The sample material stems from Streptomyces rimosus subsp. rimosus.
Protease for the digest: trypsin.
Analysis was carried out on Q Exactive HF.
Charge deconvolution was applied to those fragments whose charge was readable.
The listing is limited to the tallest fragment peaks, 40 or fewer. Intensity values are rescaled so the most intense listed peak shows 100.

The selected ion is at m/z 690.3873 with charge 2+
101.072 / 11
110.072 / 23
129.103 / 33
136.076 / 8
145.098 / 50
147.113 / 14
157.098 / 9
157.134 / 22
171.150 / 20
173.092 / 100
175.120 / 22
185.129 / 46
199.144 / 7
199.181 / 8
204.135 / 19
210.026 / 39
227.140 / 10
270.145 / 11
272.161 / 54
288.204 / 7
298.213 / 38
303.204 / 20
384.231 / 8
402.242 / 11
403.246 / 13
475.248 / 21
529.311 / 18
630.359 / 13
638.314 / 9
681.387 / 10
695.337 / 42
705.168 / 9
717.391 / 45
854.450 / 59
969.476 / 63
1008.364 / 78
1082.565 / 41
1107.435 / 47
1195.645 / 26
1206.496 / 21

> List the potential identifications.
{"ALLIDHSTPSGLR": 0.99}

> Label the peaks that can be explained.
{"110.072": "imm(H)", "157.134": "a2", "175.120": "y1", "185.129": "b2", "288.204": "y2", "298.213": "b3", "529.311": "y5", "630.359": "y6", "681.387": "precursor-H2O++", "717.391": "y7", "854.450": "y8", "969.476": "y9", "1082.565": "y10", "1195.645": "y11"}

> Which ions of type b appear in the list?
b2 and b3.

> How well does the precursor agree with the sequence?
+2.3 ppm, based on a calculated m/z of 690.3857.

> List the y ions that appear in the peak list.
y1, y2, y5, y6, y7, y8, y9, y10 and y11.